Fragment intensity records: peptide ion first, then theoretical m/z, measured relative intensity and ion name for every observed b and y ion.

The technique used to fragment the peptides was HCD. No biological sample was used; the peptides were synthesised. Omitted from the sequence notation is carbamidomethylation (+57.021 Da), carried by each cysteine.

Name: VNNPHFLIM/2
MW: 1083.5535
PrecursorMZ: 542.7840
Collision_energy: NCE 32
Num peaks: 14
150.058 999 y1
214.119 400 b2
263.142 300 y2
328.162 140 b3
355.174 190 b6++
411.716 60 b7++
562.273 120 b5
660.354 170 y5
709.342 440 b6
757.407 290 y6
822.426 779 b7
871.449 80 y7
935.510 250 b8
985.492 110 y8

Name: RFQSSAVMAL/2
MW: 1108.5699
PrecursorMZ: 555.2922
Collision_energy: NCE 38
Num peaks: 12
132.102 350 y1
203.139 270 y2
304.177 20 b2
334.180 20 y3
432.235 20 b3
519.267 20 b4
606.299 90 b5
677.337 719 b6
678.349 190 y7
776.405 999 b7
907.445 340 b8
978.483 60 b9

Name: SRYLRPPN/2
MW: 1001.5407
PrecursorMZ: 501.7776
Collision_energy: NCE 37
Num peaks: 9
230.114 453 y2
244.140 140 b2
327.166 999 y3
338.698 187 b5++
407.204 140 b3
483.267 328 y4
520.288 219 b4
596.352 297 y5
759.415 874 y6

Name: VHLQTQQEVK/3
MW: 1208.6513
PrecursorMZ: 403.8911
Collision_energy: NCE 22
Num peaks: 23
147.113 250 y1
237.135 250 b2
239.642 60 b4++
246.181 290 y2
252.145 50 y4++
290.166 180 b5++
316.174 40 y5++
350.219 220 b3
354.195 80 b6++
366.698 100 y6++
375.224 180 y3
418.225 40 b7++
478.277 500 b4
482.746 40 b8++
487.269 90 y8++
503.282 999 y4
555.799 20 y9++
579.325 220 b5
631.341 210 y5
707.383 70 b6
732.389 80 y6
835.442 20 b7
964.485 40 b8

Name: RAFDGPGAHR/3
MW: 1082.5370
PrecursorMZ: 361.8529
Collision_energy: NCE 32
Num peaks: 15
156.593 40 y2++
175.119 450 y1
228.146 130 b2
269.148 170 y5++
297.659 20 y6++
312.178 170 y2
375.214 250 b3
383.215 190 y3
440.236 999 y4
490.241 719 b4
537.289 170 y5
547.262 699 b5
594.311 50 y6
701.337 40 b7
772.374 20 b8

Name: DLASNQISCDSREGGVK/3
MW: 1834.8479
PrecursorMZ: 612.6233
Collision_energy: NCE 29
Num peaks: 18
147.113 80 y1
229.118 370 b2
300.155 90 b3
360.224 30 y4
366.704 40 y7++
387.187 30 b4
504.232 20 y9++
547.748 240 y10++
604.290 240 y11++
668.320 100 y12++
725.341 190 y13++
732.400 60 y7
768.857 619 y14++
804.376 999 y15++
847.427 20 y8
1007.457 30 y9
1094.490 140 y10
1207.574 50 y11

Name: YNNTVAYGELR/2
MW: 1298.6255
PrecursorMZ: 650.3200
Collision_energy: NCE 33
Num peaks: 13
175.119 140 y1
278.114 310 b2
288.203 190 y2
392.156 70 b3
417.246 10 y3
474.267 210 y4
493.204 60 b4
637.330 340 y5
708.367 999 y6
807.436 500 y7
908.484 250 y8
1022.527 350 y9
1136.569 60 y10

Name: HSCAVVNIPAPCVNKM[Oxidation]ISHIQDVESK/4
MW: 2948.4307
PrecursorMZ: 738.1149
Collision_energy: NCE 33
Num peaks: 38
147.113 190 y1
225.098 150 b2
234.145 280 y2
278.121 90 b5++
327.655 60 b6++
363.187 110 y3
384.677 60 b7++
385.129 70 b3
441.219 60 b8++
456.166 290 b4
462.256 170 y4
478.246 40 y8++
555.234 849 b5
577.283 120 y5
634.313 280 y16+++
651.822 30 y11++
654.303 460 b6
690.343 40 y18+++
703.339 30 b13++
705.341 190 y6
711.345 20 b19+++
715.869 30 y12++
768.346 999 b7
772.891 50 y13++
818.425 140 y7
822.425 70 y14++
881.430 320 b8
902.440 40 y15++
950.966 340 y16++
955.484 120 y8
978.483 30 b9
986.485 90 y17++
1035.011 260 y18++
1042.516 120 y9
1049.520 60 b10
1155.600 60 y10
1302.636 60 y11
1544.774 30 y13

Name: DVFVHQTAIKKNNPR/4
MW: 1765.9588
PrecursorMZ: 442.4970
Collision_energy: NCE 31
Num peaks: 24
175.119 70 y1
215.103 160 b2
272.172 60 y2
314.680 100 y5++
378.727 100 y6++
386.215 30 y3
423.243 20 b11+++
435.269 50 y7++
436.249 999 y11+++
469.272 290 y12+++
470.788 50 y8++
500.258 200 y4
518.295 779 y13+++
521.312 130 y9++
585.341 260 y10++
628.353 190 y5
653.871 460 y11++
691.383 40 b12++
703.405 50 y12++
756.448 70 y6
869.532 20 y7
940.569 20 y8
1041.616 30 y9
1169.675 10 y10

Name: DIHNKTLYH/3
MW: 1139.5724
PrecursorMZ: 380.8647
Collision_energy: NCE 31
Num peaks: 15
156.077 999 y1
216.616 10 y3++
229.118 20 b2
267.140 20 y4++
319.140 290 y2
355.185 30 b6++
366.177 90 b3
388.208 40 y6++
432.224 140 y3
456.738 320 y7++
480.220 30 b4
533.272 100 y4
608.315 30 b5
661.367 40 y5
775.410 50 y6